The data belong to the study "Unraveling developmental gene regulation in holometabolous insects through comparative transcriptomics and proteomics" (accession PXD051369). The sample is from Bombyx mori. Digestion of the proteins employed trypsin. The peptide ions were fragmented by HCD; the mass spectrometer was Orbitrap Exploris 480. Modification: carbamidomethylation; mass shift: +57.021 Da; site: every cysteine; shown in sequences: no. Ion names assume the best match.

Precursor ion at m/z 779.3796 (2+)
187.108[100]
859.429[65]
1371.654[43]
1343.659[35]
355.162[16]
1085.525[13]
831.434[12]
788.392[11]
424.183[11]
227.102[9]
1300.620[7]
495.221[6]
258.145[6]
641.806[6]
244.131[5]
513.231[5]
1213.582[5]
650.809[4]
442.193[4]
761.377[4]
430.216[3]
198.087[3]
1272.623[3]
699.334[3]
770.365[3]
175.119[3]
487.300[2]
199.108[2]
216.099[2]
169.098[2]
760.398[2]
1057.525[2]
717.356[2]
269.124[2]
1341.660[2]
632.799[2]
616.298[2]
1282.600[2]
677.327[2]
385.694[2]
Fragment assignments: y2 187.108, y3 258.145, y7 699.334, y8 770.365, b6 616.298, b7 717.356, b8 788.392, b9 859.429, b9 2+ 430.216, b11 1085.525, b12 1213.582, b13 1300.620, b13 2+ 650.809, b14 1371.654, y2-H2O 169.098, b8-H2O 2+ 385.694, b13-H2O 1282.600, b13-H2O 2+ 641.806, b14-H2O 2+ 677.327, a8 760.398, a9 831.434, a11 1057.525, a13 1272.623, a14 1343.659, internal-QS-H2O 198.087, internal-PE-CO 199.108, internal-QS 216.099, internal-PE 227.102, internal-TAA 244.131, internal-PEQ 355.162, internal-PEQS 442.193, internal-PEQSA 513.231
Peptide call: SRPSTSTAAPEQSAPA
Match probability: 0.99
Modified residues: none; Monoisotopic mass: 1556.7431 Da; Share of listed intensity explained: 92%; Bond coverage: 8 of 15; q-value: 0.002; Measured neutral mass: 1556.745 Da; Peptide ends: one end was not made by the enzyme